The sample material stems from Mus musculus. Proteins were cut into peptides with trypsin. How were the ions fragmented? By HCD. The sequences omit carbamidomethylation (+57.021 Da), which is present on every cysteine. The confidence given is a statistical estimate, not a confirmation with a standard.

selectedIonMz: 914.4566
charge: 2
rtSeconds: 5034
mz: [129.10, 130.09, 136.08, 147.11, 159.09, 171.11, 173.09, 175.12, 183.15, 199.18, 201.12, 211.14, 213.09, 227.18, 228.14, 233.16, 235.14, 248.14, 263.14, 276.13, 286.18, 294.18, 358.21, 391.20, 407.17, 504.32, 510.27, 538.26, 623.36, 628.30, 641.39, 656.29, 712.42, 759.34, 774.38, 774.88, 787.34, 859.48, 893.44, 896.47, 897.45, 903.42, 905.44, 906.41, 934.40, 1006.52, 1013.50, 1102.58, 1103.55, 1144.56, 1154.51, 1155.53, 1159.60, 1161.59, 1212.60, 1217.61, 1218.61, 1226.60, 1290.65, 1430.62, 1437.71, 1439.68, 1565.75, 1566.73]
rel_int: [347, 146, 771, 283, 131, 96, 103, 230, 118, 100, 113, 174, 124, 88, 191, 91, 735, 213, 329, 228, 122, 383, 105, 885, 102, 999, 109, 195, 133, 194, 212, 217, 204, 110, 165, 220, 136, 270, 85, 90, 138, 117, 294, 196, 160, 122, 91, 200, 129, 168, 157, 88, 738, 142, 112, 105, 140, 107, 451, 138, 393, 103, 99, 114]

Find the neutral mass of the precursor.
The neutral mass is 1826.899 Da, from (m/z − 1.00728) × 2.

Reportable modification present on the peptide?
None.

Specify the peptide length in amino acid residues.
Residue count: 15.

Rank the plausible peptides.
YVQFMGGWFAHPIFK [0.99]

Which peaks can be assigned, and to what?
[(504.32, "y4"), (391.20, "b3"), (136.08, "imm. Y"), (1159.60, "y10"), (235.14, "a2"), (1290.65, "y11"), (1437.71, "y12"), (294.18, "y2"), (129.10, "y1-H2O"), (263.14, "b2"), (905.44, "p-H2O^2"), (147.11, "y1"), (859.48, "y7"), (276.13, "internal QF"), (774.88, "y13-NH3^2"), (248.14, "internal QF-CO"), (712.42, "y6"), (1102.58, "y9"), (538.26, "b4"), (228.14, "internal VQ"), (211.14, "internal PI"), (130.09, "y1-NH3"), (159.09, "imm. W"), (183.15, "internal PI-CO"), (510.27, "a4"), (358.21, "internal PIF"), (407.17, "internal QFM")]

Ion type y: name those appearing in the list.
y1, y2, y4, y6, y7, y9, y10, y11 and y12.

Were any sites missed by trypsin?
None were missed.

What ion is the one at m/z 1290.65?
What appears at m/z 1290.65 is y11, namely the last 11 residues (MGGWFAHPIFK), charge 1+.